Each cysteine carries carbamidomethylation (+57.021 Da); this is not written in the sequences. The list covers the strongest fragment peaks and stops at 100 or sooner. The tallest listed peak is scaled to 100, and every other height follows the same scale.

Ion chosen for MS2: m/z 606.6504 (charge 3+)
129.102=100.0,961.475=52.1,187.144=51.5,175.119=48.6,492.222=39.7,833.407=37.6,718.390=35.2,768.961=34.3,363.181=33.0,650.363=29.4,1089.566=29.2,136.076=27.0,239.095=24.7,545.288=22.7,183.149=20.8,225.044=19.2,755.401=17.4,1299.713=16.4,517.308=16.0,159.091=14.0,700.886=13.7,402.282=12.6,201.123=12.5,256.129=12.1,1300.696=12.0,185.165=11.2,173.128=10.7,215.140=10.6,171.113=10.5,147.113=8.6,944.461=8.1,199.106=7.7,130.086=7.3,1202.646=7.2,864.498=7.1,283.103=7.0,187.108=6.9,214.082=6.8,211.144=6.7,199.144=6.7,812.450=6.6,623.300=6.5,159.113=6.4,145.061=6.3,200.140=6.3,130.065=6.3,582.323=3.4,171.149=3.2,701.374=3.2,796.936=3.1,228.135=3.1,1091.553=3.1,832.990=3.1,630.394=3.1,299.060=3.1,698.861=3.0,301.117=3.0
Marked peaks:
145.06: b2
159.11: internal SV-CO
171.11: internal TP-CO
173.13: internal VT-CO
175.12: y1
183.15: internal PL-CO
187.11: internal SV
199.11: internal TP
201.12: internal VT
211.14: internal PL
214.08: b3-H2O
301.12: b4-H2O
363.18: y3
492.22: y4
545.29: y9 2+
582.32: internal PLKQD
650.36: y11 2+
700.89: y12 2+
701.37: y6-NH3
718.39: y6
833.41: y7
944.46: y8-NH3
961.48: y8
1089.57: y9
1202.65: y10
1299.71: y11
Best candidate: GSSSVTPLKQDILEGMR, high, 99%
Chemical formula: C76H132N22O27S
Theoretical neutral mass: 1816.9353 Da
Precursor error: -3.3 ppm
Explained intensity: 52%
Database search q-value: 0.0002
Order not fixed by the main ion series: G1-S2, S3-V5, G15-M16

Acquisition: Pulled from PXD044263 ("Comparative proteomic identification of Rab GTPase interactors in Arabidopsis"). The sample material stems from Arabidopsis thaliana. Experimental condition: strain: Col-0; material: roots; treatment: naphthyl acetic acid; dose: 5 µM; time: 3 days after treatment (17 days growth); medium: 0.3x Murashige and Skoog, 1% sucrose, liquid; extract: anti-GFP co-immunoprecipitation of crosslinked microsomes. enzyme=trypsin. The spectra were recorded on Q Exactive.